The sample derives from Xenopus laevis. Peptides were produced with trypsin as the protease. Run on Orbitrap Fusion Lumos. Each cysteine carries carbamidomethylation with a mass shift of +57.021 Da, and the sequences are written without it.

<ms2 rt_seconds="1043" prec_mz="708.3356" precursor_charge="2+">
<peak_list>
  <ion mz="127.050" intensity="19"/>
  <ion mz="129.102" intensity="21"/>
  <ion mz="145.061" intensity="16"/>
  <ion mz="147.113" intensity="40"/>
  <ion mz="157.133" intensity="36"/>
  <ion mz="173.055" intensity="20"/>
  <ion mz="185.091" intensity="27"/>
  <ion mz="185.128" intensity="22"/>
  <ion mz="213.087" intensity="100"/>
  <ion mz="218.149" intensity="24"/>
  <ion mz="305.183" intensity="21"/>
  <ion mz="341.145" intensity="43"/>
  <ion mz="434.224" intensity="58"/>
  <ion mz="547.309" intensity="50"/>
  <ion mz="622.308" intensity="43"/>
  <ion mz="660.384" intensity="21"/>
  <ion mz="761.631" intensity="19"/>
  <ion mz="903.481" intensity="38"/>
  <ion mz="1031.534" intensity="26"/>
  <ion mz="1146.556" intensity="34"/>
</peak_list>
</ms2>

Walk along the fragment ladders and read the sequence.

A neutral mass of 1414.657 Da follows from the precursor at m/z 708.3356 with charge 2+.

The y ions, taken from the C-terminus, build up from water plus a proton (19.018):
y1 147.113: +128.095 = K
y2 218.149: +71.036 = A
y3 305.183: +87.034 = S
y4 434.224: +129.041 = E
y5 547.309: +113.085 = L/I
y6 660.384: +113.075 = L/I
y8 903.481: +243.097 = possibly D + Q, or E + N, or G + W
y9 1031.534: +128.053 = Q
y10 1146.556: +115.022 = D
Whole peptide (MH+) minus the last y ion: 269.11 = a gap that this step does not resolve

Partial sequence: {269.11}DQ{243.097}LLESAK. I and L are not distinguished.

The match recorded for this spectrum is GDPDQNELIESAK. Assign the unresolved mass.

GDP accounts for the 269.11 gap (calc. 269.101).
NE accounts for the 243.097 gap (calc. 243.086).
Total: 1414.658 Da calculated, 1414.657 Da from the precursor.

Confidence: 99%
Marked peaks: y1-H2O 129.102 | a2 145.061 | y1 147.113 | b2 173.055 | int DP-CO 185.091 | int DP 213.087 | y2 218.149 | y3 305.183 | int PDQ 341.145 | y4 434.224 | y5 547.309 | y11^2 622.308 | y6 660.384 | y8 903.481 | y9 1031.534 | y10 1146.556